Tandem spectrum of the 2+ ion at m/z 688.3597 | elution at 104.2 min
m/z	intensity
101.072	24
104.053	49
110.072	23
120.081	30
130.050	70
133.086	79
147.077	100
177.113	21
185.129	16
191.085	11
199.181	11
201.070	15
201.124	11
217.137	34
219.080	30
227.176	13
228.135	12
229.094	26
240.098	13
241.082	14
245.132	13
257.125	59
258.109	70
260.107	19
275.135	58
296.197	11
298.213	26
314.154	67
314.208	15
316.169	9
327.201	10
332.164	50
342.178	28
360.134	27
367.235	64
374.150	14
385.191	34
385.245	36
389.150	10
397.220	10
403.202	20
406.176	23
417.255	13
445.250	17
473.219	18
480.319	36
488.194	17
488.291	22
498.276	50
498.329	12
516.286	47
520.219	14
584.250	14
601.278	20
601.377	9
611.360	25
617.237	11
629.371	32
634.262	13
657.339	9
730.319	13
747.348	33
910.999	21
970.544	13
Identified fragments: 101.072 -> immonium Q, 104.053 -> immonium M, 130.050 -> y1-NH3, 147.077 -> y1, 185.129 -> internal LA, 191.085 -> a2, 199.181 -> internal IL-CO, 201.070 -> b2-H2O, 201.124 -> internal SI, 219.080 -> b2, 227.176 -> internal IL, 228.135 -> internal IN, 229.094 -> internal NN, 257.125 -> y2-H2O, 258.109 -> y2-NH3, 260.107 -> internal MQ, 275.135 -> y2, 296.197 -> internal SIL-H2O, 298.213 -> internal ILA, 314.154 -> b3-H2O, 314.208 -> internal SIL, 332.164 -> b3, 342.178 -> internal INN, 360.134 -> internal NNM, 374.150 -> internal NMQ, 385.245 -> internal SILA, 389.150 -> y3-NH3, 406.176 -> y3, 417.255 -> a4, 445.250 -> b4, 473.219 -> internal INNM, 488.194 -> internal NNMQ, 488.291 -> a5, 498.276 -> b5-H2O, 516.286 -> b5, 520.219 -> y4, 601.377 -> a6, 611.360 -> b6-H2O, 617.237 -> y5-NH3, 629.371 -> b6, 634.262 -> y5, 730.319 -> y6-NH3, 747.348 -> y6, 970.544 -> b9
Candidate sequences: {"MSILAIINNMQQ": "secure"}
Modified residues: none
Elemental formula: C58H102N16O18S2
Precursor error: +3.6 ppm
Explained intensity: 72%
Cleavages seen: 10 of 11
Protein match: CCR4-NOT transcription complex subunit 8 (CNOT8, Q9UFF9)
Location: 281-292
Measured neutral mass: 1374.705 Da
Residues the ladder does not order: M1-S2

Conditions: Species: Homo sapiens. Sample conditions: strain: U2OS; material: cells; time: 2 h; extract: TiO2 phosphopeptide enrichment; method: SILAC; Q Exactive; fraction: TiO2 round 1, SCX fraction 04. Frag. method: HCD.